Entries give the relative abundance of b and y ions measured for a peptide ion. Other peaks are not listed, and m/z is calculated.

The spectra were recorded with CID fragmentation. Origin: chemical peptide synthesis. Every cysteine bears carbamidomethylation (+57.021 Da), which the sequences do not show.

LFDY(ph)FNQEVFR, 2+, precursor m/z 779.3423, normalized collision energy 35
261.160 130 b2; 322.187 869 y2; 339.682 10 y5²⁺;
376.187 150 b3; 421.256 539 y3; 470.238 20 y7²⁺;
550.298 939 y4; 591.753 90 y8²⁺; 619.216 500 b4;
649.266 649 y9²⁺; 678.357 629 y5; 722.800 889 y10²⁺;
766.285 410 b5; 792.400 839 y6; 880.328 220 b6;
939.468 779 y7; 1008.386 320 b7; 1137.429 360 b8;
1182.498 380 y8; 1236.497 529 b9; 1297.525 999 y9;
1383.566 260 b10; 1444.593 30 y10

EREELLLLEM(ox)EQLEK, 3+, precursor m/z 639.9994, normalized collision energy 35
259.153 20 y4²⁺; 276.155 90 y2; 329.164 10 b5²⁺;
385.706 40 b6²⁺; 389.239 200 y3; 397.192 30 y6²⁺;
415.194 20 b3; 442.248 170 b7²⁺; 461.713 90 y7²⁺;
498.790 300 b8²⁺; 517.298 140 y4; 518.255 160 y8²⁺;
544.236 30 b4; 563.311 220 b9²⁺; 574.797 190 y9²⁺;
631.339 240 y10²⁺; 646.341 70 y5; 657.320 70 b5;
687.881 50 y11²⁺; 701.350 170 b11²⁺; 752.402 50 y12²⁺;
765.379 460 b12²⁺; 770.404 220 b6; 793.376 190 y6;
821.921 380 b13²⁺; 883.488 320 b7; 886.443 999 b14²⁺;
894.974 30 y14²⁺; 922.419 350 y7; 996.572 100 b8;
1035.503 120 y8; 1125.615 30 b9; 1148.587 20 y9

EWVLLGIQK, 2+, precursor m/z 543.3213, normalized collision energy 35
275.171 40 y2; 279.684 20 y5²⁺; 316.129 50 b2;
385.760 40 y7²⁺; 388.255 20 y3; 415.198 40 b3;
445.277 999 y4; 528.282 30 b4; 558.361 310 y5;
641.366 40 b5; 671.445 240 y6; 770.513 130 y7;
811.471 10 b7; 939.530 20 b8

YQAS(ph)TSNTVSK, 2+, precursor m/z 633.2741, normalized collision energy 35
234.145 200 y2; 274.656 200 y5²⁺; 292.129 839 b2;
333.213 90 y3; 363.166 280 b3; 368.695 10 y7²⁺;
434.261 120 y4; 487.713 30 y9²⁺; 530.165 70 b4;
548.304 130 y5; 551.742 140 y10²⁺; 718.244 20 b6;
736.384 180 y7; 832.287 20 b7; 903.382 350 y8;
933.335 40 b8; 974.419 999 y9; 1032.403 50 b9;
1102.478 10 y10; 1119.435 30 b10

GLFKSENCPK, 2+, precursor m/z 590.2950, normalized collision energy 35
244.166 100 y2; 267.158 70 b5²⁺; 318.181 60 b3;
331.679 20 b6²⁺; 388.701 10 b7²⁺; 404.196 140 y3;
431.708 130 y7²⁺; 446.276 20 b4; 505.242 999 y8²⁺;
517.242 30 b9²⁺; 518.239 20 y4; 533.308 839 b5;
561.784 509 y9²⁺; 647.282 50 y5; 662.351 250 b6;
734.314 20 y6; 776.394 90 b7; 862.409 240 y7;
936.424 210 b8; 1009.477 70 y8; 1033.477 70 b9